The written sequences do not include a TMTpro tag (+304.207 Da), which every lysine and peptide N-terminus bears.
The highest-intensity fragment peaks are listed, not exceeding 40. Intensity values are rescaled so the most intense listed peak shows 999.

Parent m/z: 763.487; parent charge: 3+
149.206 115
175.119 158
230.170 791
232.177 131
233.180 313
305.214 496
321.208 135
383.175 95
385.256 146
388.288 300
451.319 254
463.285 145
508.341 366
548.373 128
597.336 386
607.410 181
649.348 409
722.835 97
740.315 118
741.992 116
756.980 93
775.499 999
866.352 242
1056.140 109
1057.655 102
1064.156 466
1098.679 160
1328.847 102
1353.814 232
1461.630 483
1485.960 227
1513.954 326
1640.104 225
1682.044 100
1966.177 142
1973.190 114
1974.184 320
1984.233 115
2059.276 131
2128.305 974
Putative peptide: GTADKKPAVGK 0.99
PTMs: only the fixed ones
Molecular formula: C78[13C]28H182N18[15N]8O27
Theoretical neutral mass: 2287.4370 Da
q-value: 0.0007
Observed mass: 2287.439 Da
Residues whose order the peaks leave open: G1-T2, A3-D4, P7-A8
Annotated peaks: y5 (775.499), tag ion (305.214), b4 (649.348), y2 (508.341), b6 (1513.954), y1 (451.319), a6 (1485.960), y7 (1640.104), y3 (607.410), b2 (463.285), b8 (1682.044)

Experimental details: This sample is of Mus musculus origin. Conditions of this sample: strain: C57BL/6J; genotype: wild type; mixed in run: ages 6, 15, 24 and 30 months. Digested with trypsin. Acquisition instrument: Orbitrap Fusion Lumos.